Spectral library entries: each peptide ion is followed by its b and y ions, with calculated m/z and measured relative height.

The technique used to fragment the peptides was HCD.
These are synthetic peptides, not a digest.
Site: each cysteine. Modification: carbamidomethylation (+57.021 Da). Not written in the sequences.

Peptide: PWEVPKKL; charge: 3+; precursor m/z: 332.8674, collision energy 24
132.10	160	y1
243.18	380	y4²⁺
260.20	280	y2
284.14	310	b2
292.71	130	y5²⁺
388.29	170	y3
413.18	769	b3
433.25	230	b7²⁺
450.27	999	y7²⁺
485.34	709	y4
512.25	190	b4
584.41	300	y5
713.46	170	y6
737.40	30	b6

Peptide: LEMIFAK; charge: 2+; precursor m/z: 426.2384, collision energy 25
147.11	50	y1
218.15	90	y2
243.13	410	b2
365.22	210	y3
374.17	50	b3
478.30	150	y4
609.34	999	y5
738.39	529	y6

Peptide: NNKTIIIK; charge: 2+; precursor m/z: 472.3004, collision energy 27
147.11	999	y1
229.09	320	b2
260.20	599	y2
357.19	50	b3
358.26	80	y6²⁺
373.28	210	y3
415.28	569	y7²⁺
458.24	50	b4
486.36	120	y4
571.32	170	b5
587.41	769	y5
684.40	589	b6
715.51	689	y6
797.49	270	b7
829.55	100	y7

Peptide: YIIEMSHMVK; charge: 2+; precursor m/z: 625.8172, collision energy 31
147.11	110	y1
246.18	50	y2
277.15	649	b2
377.22	70	y3
390.24	60	b3
487.74	160	y8²⁺
514.28	110	y4
519.28	40	b4
544.29	20	y9²⁺
601.31	190	y5
732.35	320	y6
861.40	549	y7
974.48	999	y8
1005.45	40	b8
1087.56	70	y9
1104.52	20	b9